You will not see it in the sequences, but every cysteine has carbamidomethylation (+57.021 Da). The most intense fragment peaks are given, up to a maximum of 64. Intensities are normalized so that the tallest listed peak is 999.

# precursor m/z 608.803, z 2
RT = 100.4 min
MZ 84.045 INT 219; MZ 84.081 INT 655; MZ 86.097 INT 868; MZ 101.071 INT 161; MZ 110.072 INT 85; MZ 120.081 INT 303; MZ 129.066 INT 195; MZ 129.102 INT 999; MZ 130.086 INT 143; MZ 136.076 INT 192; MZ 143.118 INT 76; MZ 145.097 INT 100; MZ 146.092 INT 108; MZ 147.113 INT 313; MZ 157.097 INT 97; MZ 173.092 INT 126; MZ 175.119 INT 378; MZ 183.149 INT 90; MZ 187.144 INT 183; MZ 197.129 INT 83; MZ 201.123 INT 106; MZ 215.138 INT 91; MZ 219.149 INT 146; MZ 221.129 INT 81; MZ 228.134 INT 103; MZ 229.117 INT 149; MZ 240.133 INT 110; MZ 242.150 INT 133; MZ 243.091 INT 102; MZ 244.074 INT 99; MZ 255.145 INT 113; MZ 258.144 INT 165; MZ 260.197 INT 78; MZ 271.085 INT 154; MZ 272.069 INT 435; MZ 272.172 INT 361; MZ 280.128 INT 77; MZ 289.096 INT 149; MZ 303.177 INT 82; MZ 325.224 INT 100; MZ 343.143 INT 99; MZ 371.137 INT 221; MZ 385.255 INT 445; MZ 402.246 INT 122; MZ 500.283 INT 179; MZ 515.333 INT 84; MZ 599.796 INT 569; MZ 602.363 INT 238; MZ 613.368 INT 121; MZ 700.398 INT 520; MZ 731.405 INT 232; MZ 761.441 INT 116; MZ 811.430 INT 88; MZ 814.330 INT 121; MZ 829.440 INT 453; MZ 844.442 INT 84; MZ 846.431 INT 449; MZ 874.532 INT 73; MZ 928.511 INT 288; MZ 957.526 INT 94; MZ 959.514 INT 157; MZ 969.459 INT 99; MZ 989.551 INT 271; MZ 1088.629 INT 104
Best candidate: QCVESLDIPR (99%)
Mods: only the fixed ones | Elemental formula: C50H85N15O18S | Termini: one end was not made by the enzyme | Order taken from the database: Q1-C2
Peak annotations:
175.12: y1
272.17: y2
385.26: y3
500.28: y4
613.37: y5
700.40: y6
829.44: y7
928.51: y8
289.10: b2
255.15: y2-NH3
811.43: y7-H2O
271.09: b2-H2O
272.07: b2-NH3
371.14: b3-NH3
101.07: a1
599.80: parent-H2O(2+)
201.12: internal SL
229.12: internal VE
84.05: imm E-H2O
86.10: imm L/I

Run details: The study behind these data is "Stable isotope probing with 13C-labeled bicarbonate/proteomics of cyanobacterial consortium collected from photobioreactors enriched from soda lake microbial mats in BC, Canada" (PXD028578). Cell pellets lysed in SDT buffer with bead beating and heating; FASP tryptic digestion; nanoLC on 50 cm PepMap C18 column, 260 min gradient, Q Exactive Plus Orbitrap; 13C/12C of peptides by Calis-p. The sample: organism: cyanobacterial consortium (Candidatus Phormidium alkaliphilum with heterotrophic bacteria); material: cell pellet; treatment: 13C-bicarbonate (2% 13C); setting: stirred photobioreactor, 16:8 h light:dark. The peptides result from digestion with trypsin. Fragmentation method: HCD.